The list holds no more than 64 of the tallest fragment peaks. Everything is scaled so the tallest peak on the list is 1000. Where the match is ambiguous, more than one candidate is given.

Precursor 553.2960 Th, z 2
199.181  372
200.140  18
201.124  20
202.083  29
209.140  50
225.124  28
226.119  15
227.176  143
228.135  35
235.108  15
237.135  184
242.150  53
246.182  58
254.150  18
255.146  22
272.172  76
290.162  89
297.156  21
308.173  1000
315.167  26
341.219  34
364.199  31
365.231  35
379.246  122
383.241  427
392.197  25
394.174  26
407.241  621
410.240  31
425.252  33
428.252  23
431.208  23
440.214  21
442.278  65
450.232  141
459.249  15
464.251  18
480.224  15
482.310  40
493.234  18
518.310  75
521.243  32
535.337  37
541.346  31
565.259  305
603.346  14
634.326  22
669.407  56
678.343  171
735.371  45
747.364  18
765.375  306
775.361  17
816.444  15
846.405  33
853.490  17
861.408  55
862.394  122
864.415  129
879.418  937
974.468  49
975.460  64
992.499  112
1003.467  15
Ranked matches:
1) LLNSIDSTSR (firm, 99%)
Modifications: none
Chemical formula: C45H80N14O18
Calculated monoisotopic mass: 1104.5775 Da
Precursor error: -0.0 ppm
Share of listed intensity explained: 44%
Annotated peaks: 199.18 a2; 200.14 int. LN-28; 201.12 int. SI; 202.08 int. NS; 227.18 b2; 228.14 int. LN; 297.16 int. LNS-18; 315.17 int. LNS; 341.22 b3; 410.24 b4-18; 428.25 b4; 431.21 y8-18^2+; 440.21 y8^2+; 450.23 y4; 565.26 y5; 678.34 y6; 747.36 y7-18; 765.38 y7; 861.41 y8-18; 862.39 y8-17; 879.42 y8; 992.50 y9

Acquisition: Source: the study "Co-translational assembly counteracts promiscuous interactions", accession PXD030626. Species of origin: Saccharomyces cerevisiae. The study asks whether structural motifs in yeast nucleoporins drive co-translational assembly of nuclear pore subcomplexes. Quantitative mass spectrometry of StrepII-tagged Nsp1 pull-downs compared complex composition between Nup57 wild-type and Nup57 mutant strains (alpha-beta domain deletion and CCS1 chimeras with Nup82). The sample was digested using trypsin. Instrument | Orbitrap Fusion Lumos. Where isotope peaks gave a fragment's charge, it was converted to its singly charged m/z.